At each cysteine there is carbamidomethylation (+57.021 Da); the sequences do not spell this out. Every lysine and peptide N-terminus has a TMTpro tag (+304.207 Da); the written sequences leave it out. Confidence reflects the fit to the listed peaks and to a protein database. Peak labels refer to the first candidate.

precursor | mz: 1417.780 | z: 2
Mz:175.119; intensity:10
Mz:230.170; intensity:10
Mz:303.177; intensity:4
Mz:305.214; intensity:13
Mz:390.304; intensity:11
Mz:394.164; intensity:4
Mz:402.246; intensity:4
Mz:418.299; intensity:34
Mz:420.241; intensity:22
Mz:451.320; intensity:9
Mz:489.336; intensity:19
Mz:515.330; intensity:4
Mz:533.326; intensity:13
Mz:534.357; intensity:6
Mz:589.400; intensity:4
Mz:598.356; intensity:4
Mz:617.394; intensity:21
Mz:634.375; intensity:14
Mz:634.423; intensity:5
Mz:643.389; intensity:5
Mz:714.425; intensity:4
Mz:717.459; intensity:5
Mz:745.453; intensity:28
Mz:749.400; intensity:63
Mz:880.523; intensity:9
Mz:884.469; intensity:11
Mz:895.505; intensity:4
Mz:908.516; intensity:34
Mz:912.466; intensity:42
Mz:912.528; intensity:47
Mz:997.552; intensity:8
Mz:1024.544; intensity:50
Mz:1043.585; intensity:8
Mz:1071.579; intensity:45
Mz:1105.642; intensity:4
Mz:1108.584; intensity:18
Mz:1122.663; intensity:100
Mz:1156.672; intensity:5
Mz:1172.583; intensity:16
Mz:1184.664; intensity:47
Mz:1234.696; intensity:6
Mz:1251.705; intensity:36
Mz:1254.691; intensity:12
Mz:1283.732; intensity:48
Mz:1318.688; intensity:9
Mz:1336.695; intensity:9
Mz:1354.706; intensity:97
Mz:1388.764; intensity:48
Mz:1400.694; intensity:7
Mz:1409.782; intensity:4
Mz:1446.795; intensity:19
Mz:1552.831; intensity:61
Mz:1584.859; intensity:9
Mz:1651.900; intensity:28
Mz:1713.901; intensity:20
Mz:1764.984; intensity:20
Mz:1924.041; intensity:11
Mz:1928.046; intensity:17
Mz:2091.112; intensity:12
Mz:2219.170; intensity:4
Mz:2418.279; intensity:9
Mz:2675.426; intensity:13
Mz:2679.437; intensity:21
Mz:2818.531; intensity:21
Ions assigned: 175.119 y1 +R | 303.177 y2 +Q | 402.246 y3 +V | 515.330 y4 +L | 643.389 y5 +Q | 714.425 y6 +A | 912.528 y8 +PT | 1122.663 y10 +PI | 1251.705 y11 +E | 1388.764 y12 +H | 418.299 b1 +L | 489.336 b2 +A | 617.394 b3 +Q | 745.453 b4 +Q | 908.516 b5 +Y | 1071.579 b6 +Y | 1184.664 b7 +L | 1283.732 b8 +V | 1446.795 b9 +Y | 895.505 y8-NH3 | 1105.642 y10-NH3 | 390.304 a1 | 589.400 a3 | 717.459 a4 | 880.523 a5 | 1043.585 a6 | 1156.672 a7 | 305.214 tag ion
Candidate: LAQQYYLVYHEPIPTAQLVQR, 99%
Molecular formula: C126[13C]7H205N31[15N]2O35 | Calculated monoisotopic mass: 2833.5451 Da | Intensity explained: 47% | Cleavages seen: 18 of 20 | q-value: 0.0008 | Protein's organism: Python bivittatus | Observed mass: 2833.545 Da | Residues the ladder does not order: P12-I13, P14-T15

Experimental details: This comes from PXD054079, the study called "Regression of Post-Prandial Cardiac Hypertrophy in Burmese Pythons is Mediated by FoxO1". Species of origin: Python bivittatus. The peptides come from proteins digested with trypsin. Data were collected on Q Exactive HF-X. Peaks come from MaxQuant's processed lists, in which most multiply charged fragments are given as 1+.